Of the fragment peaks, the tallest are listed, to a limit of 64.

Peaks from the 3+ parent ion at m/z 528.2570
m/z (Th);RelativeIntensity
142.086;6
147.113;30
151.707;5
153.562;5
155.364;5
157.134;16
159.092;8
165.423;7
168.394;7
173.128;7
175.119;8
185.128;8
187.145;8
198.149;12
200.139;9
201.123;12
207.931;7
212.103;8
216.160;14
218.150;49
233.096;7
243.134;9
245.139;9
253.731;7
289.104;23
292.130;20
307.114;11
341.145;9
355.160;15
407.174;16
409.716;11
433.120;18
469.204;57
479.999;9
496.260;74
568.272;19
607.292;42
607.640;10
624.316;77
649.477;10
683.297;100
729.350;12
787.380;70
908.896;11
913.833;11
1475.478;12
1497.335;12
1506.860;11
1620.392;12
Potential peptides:
1. NPEQVDLYQFMAK (confidence 99%)
Error: -0.4 ppm; Matched intensity: 65%; Bond coverage: 10 of 12; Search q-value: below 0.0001; Protein match: Methionine--tRNA ligase, cytoplasmic (Mars1, Q68FL6); Protein's organism: Mus musculus
Annotated peaks: 147.113 y1, 200.139 y2-18, 201.123 y2-17, 212.103 b2, 218.150 y2, 292.130 internal YQ, 341.145 b3, 355.160 internal PEQ, 407.174 internal QFM, 469.204 b4, 496.260 y4, 568.272 b5, 607.292 y5-17, 624.316 y5, 683.297 b6, 787.380 y6

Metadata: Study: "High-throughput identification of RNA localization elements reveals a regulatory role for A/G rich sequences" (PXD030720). The specimen is from Mus musculus. Protease: trypsin. Instrument = Q Exactive HF. Fragments with a clear isotope pattern were recalculated as singly charged ions.